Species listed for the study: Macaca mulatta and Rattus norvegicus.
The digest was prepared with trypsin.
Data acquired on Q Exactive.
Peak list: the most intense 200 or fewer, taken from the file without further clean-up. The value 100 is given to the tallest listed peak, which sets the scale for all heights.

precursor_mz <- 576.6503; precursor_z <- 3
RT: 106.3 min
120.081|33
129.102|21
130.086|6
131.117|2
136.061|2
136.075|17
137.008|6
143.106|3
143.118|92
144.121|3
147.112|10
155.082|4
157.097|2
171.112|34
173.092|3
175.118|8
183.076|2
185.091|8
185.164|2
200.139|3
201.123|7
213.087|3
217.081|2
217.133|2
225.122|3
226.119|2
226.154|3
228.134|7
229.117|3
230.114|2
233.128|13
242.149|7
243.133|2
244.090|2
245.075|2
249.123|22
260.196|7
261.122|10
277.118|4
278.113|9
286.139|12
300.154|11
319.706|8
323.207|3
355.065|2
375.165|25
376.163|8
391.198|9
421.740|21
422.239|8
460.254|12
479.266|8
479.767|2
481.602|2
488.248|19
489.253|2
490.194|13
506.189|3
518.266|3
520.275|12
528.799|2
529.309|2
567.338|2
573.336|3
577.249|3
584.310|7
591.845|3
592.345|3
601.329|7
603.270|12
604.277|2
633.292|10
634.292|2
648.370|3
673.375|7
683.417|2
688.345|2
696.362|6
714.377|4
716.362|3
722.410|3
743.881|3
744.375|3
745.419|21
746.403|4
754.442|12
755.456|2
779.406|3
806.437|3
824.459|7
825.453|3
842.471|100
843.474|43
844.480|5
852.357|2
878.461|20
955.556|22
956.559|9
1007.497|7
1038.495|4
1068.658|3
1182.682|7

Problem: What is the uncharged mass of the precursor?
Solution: M = (m/z − 1.00728) × 3 = 1726.929 Da.

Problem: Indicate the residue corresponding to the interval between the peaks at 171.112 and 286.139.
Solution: The peaks are 115.027 apart, matching aspartate (D) with residue mass 115.027.

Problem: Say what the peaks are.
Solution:
147.112  y1 +K
520.275  y6
648.370  y7 +K
745.419  y8 +P
842.471  y9 +P
421.740  y9++
955.556  y10 +L
1182.682  y12 +NI
591.845  y12++
673.375  y13++ +Y
481.602  y14+++ +P
171.112  b2 +GL
286.139  b3 +D
129.102  y1-H2O
130.086  y1-NH3
824.459  y9-H2O
143.118  a2
185.091  internal DP-CO
200.139  internal NI-CO
201.123  internal LD-CO
213.087  internal DP
226.154  internal PK
228.134  internal NI
229.117  internal LD
233.128  internal PY-CO
261.122  internal PY
278.113  internal YN
323.207  internal PPK
375.165  internal PYN
391.198  internal YNI
488.248  internal PYNI
490.194  internal DPYN
601.329  internal PYNIL
136.075  immonium Y
144.121  a2 isotope
422.239  y9++ isotope
489.253  internal PYNI isotope
592.345  y12++ isotope
843.474  y9 isotope
844.480  y9 2nd isotope
956.559  y10 isotope

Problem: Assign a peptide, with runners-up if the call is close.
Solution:
1. GLDPYNILPPKGASGTK 99%